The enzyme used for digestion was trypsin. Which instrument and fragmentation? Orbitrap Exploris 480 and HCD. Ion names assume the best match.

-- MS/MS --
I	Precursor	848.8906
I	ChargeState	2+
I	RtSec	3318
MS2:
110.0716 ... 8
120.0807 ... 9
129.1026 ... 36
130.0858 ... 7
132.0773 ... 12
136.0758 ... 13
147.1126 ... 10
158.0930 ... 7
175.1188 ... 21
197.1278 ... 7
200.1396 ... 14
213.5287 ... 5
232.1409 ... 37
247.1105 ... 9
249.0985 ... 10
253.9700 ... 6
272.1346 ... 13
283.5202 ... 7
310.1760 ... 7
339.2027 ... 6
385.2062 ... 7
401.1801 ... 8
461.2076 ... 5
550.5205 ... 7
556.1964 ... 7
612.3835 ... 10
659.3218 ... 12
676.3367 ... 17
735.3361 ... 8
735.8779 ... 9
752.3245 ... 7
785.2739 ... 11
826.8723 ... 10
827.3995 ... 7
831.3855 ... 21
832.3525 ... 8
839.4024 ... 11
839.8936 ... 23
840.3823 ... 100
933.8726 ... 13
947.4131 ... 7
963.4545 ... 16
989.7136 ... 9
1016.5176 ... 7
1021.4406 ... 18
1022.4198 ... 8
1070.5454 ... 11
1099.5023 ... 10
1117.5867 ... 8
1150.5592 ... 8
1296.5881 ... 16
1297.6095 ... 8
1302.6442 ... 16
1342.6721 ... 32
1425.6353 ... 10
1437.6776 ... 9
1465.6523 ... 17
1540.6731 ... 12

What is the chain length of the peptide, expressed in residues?
A total of 14 residues.

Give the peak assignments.
175.1188 → y(1)
232.1409 → y(2)
676.3367 → y(6)
963.4545 → y(9)
1296.5881 → y(11)
1425.6353 → y(12)
1540.6731 → y(13)
272.1346 → b(2)
401.1801 → b(3)
1021.4406 → b(8)
1465.6523 → b(12)
158.0930 → y(1)-NH3
659.3218 → y(6)-NH3
831.3855 → y(8)-NH3
839.8936 → precursor-H2O++
840.3823 → precursor-NH3++
120.0807 → F immonium

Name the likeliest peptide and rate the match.
RDEFWDTAPAFEGR (prob. 0.99)

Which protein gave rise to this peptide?
Ubiquitin domain-containing protein 1 (Ubtd1, Q91WB7), residues 51 to 64; it is shared, with other genes numbering 1.

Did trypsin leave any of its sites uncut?
Number missed: 1, directly after R1.

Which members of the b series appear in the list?
b2, b3, b8 and b12.

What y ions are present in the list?
y1, y2, y6, y9, y11, y12 and y13.